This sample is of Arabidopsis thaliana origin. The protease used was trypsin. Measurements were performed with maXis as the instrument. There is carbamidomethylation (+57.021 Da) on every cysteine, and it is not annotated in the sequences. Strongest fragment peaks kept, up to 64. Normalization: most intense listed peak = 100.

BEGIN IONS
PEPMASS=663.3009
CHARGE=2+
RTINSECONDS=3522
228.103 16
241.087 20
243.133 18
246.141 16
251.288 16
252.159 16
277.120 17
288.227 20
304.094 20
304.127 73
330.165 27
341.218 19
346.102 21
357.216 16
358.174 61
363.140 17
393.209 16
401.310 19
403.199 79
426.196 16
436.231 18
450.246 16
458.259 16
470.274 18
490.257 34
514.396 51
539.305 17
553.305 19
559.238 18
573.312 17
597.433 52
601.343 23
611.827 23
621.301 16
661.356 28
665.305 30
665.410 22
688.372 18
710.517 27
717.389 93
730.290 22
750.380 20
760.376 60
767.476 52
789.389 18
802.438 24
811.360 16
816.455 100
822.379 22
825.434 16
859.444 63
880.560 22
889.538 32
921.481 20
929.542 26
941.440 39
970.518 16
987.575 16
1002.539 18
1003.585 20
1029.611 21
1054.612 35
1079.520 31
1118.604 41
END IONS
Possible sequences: {"DMGYVYFFQR": "highly likely"}
Calculated mass: 1324.5910 Da
Precursor error: -2.9 ppm
Intensity explained: 10%
Bond coverage: 5 of 9
Peaks accounted for: 304.094 -> b3, 450.246 -> y3, 760.376 -> y5, 859.444 -> y6, 1079.520 -> y8